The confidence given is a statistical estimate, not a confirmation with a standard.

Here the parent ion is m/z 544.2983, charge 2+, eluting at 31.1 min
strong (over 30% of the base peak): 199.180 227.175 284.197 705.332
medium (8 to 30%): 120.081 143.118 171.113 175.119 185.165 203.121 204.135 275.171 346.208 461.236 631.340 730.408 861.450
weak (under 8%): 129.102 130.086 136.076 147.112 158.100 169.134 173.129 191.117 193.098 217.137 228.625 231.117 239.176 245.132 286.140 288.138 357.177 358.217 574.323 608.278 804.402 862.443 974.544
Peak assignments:
- y1 +R, 175.12
- y6, 608.28
- y7 +P, 705.33
- y8 +V, 804.40
- b2 +GI, 171.11
- b3 +L, 284.20
- a2, 143.12
- F immonium, 120.08
Proposed peptide: GILVPGGFGDR
Estimated confidence: near certain, 99%
Molecular formula: C49H78N14O14; Calculated mass: 1086.5822 Da; Mass error: -0.1 ppm; Matched intensity: 30%; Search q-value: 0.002; Observed mass: 1086.582 Da; Order not shown by the fragments: G1-I2, G6-D10

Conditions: The protease used was trypsin. The measurements used Q Exactive HF as the mass spectrometer and HCD for fragmentation.